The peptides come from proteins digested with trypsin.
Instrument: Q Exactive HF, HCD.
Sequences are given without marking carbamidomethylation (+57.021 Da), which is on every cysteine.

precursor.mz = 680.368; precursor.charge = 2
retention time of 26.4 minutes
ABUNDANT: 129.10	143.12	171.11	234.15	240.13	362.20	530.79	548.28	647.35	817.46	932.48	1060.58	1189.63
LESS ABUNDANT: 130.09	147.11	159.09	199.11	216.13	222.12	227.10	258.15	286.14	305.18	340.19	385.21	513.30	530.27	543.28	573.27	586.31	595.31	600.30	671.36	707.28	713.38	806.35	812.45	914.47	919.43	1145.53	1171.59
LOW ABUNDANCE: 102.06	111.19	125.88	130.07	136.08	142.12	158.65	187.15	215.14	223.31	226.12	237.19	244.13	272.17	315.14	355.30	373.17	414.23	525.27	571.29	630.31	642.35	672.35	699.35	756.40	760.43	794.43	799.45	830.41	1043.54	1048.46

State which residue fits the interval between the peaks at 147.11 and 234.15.
Gap: 87.04 | Match: serine (S) | Residue mass: 87.03

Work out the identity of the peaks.
143.12 (a2), 129.10 (y1-H2O), 932.48 (y9), 548.28 (y5), 362.20 (y4), 240.13 (EK-H2O internal), 234.15 (y2), 817.46 (y8), 171.11 (b2), 530.79 (y10++), 1060.58 (y10), 647.35 (y6), 1189.63 (y11), 147.11 (y1), 595.31 (y11++), 543.28 (b5), 586.31 (y11-H2O++), 216.13 (y2-H2O), 812.45 (b8), 159.09 (imm. W), 305.18 (y3), 286.14 (DGL internal), 258.15 (EK internal), 713.38 (b7), 130.09 (y1-NH3), 914.47 (y9-H2O), 671.36 (prec-H2O++), 385.21 (DGLV internal), 530.27 (y5-H2O), 600.30 (b6), 102.06 (imm. E), 373.17 (EKD internal), 760.43 (y7), 414.23 (KDGL internal), 525.27 (b5-H2O), 799.45 (y8-H2O), 794.43 (b8-H2O), 244.13 (KD internal), 315.14 (WGA internal), 1043.54 (y10-NH3)

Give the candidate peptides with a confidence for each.
GIEKDGLVWGASK [99%]

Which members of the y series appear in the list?
y1, y2, y3, y4, y5, y6, y7, y8, y9, y10 and y11.

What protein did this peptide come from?
Elongation factor 1-beta (BJF96_g4821, A0A2J8CWZ0), residues 168 to 180.

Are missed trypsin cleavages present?
Yes; the enzyme missed 1, after K4.